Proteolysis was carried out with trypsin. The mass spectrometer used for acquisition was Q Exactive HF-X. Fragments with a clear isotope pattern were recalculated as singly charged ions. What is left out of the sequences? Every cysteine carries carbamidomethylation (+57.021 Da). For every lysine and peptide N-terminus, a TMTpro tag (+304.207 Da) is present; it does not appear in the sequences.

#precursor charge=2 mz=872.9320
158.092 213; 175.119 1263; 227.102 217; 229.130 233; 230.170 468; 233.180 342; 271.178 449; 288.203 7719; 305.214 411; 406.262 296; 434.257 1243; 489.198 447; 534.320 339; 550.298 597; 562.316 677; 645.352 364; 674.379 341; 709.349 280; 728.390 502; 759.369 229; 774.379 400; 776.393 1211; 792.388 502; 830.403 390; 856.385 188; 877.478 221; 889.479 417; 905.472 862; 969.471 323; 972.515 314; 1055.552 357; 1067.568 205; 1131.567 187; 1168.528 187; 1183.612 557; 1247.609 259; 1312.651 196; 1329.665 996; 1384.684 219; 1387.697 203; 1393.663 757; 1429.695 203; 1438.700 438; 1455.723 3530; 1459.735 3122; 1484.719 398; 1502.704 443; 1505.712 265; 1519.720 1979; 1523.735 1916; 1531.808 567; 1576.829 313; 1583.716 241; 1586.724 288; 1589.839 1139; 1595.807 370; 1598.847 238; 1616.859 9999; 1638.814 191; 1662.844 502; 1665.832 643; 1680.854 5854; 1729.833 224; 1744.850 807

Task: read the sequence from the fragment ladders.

Precursor at m/z 872.9320 and 2+, hence neutral mass 1743.849 Da.

y fragments, read from the C-terminus, starting with one water and one proton (19.018):
y1 175.119: +156.101 = R
y2 288.203: +113.084 = L/I
y4 550.298: +262.095 = a gap that fits D + F, or M + M (order open)
y6 776.393: +226.095 = a gap that fits E + P (order open)
y7 889.479: +113.086 = L/I
From the final y ion to the full peptide (MH+): 855.38 = a gap (residues unknown)

Start at 1.007 (a proton) and follow the b series from the N-terminus:
b1 434.257: +433.250 = E with the terminal +304.21
b2 562.316: +128.059 = Q
b3 709.349: +147.033 = M(+15.99)
b4 856.385: +147.036 = M(+15.99)
b5 969.471: +113.086 = L/I

Reading, N- to C-terminus: EQM(ox)M(ox)L[gap 226.095][gap 262.095]LR (unresolved stretches are given as masses). Each L may be isoleucine.

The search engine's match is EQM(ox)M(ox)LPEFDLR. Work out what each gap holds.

226.095 = PE (calculated 226.095)
262.095 = FD (calculated 262.095)
The peptide's calculated mass is 1743.850 Da.

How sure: almost certain, 99%
Peak identities: 288.203: y2 | 175.119: y1 | 434.257: b1 | 776.393: y6 | 905.472: b5-CH4SO | 1744.850: p | 1393.663: b9-CH4SO | 562.316: b2 | 550.298: y4 | 792.388: b4-CH4SO | 271.178: y2-NH3 | 489.198: int(PEFD) | 889.479: y7 | 305.214: whole tag | 645.352: b3-CH4SO | 534.320: a2 | 969.471: b5 | 972.515: y8-CH4SO | 406.262: a1 | 709.349: b3 | 1247.609: y10-CH4SO | 759.369: y6-NH3 | 158.092: y1-NH3 | 856.385: b4 | 1131.567: b7-CH4SO